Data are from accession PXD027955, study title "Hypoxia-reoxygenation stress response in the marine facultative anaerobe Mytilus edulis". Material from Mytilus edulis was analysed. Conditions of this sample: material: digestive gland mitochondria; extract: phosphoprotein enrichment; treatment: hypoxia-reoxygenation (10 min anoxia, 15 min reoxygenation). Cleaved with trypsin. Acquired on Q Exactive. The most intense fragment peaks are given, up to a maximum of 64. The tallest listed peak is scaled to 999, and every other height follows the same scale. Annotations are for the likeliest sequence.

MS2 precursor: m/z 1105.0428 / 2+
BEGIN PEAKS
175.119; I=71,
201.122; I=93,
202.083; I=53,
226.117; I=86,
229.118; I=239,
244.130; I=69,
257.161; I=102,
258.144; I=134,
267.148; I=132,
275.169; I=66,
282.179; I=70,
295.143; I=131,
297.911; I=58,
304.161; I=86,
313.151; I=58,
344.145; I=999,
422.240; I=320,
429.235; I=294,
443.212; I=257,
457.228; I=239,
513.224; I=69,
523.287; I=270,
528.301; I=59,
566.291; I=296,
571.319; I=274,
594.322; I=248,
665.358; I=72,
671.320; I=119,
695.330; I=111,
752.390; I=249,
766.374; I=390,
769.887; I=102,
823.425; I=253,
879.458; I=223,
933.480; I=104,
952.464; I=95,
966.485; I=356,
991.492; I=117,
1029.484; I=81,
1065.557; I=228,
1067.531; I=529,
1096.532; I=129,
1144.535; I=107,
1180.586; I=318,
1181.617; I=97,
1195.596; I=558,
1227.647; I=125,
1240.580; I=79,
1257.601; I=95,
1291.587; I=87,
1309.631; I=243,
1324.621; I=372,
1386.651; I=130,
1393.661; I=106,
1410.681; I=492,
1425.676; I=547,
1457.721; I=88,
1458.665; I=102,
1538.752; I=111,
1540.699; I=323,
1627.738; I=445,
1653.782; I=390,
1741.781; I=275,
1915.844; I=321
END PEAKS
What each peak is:
  275.17 y(2) +QK
  422.24 y(3) +F
  523.29 y(4) +T
  594.32 y(5) +A
  665.36 y(6) +A
  752.39 y(7) +S
  823.43 y(8) +A
  952.46 y(9) +E
  1065.56 y(10) +L
  1180.59 y(11) +D
  1309.63 y(12) +E
  1410.68 y(13) +T
  1538.75 y(14) +K
  769.89 y(14)²⁺
  1653.78 y(15) +D
  933.48 y(17)²⁺ +LV
  229.12 b(2) +LD
  344.15 b(3) +D
  457.23 b(4) +L
  671.32 b(6) +VD
  1144.54 b(10)
  1257.60 b(11) +L
  1386.65 b(12) +E
  1457.72 b(13) +A
  257.16 y(2)-H2O
  258.14 y(2)-NH3
  1393.66 y(13)-NH3
  1240.58 b(11)-NH3
  201.12 a(2)
  429.24 a(4)
  1096.53 precursor-NH3²⁺
  244.13 int(DK)
  443.21 int(DDLV)
Peptide call: LDDLVDKTEDLEASAATFQK
Confidence: very high, 99%
Mods: none | Theoretical neutral mass: 2208.0798 Da | Precursor error: -3.9 ppm | Bond coverage: 17 of 19 | Organism: Mytilus edulis | Residues whose order the peaks leave open: L1-D2, Q19-K20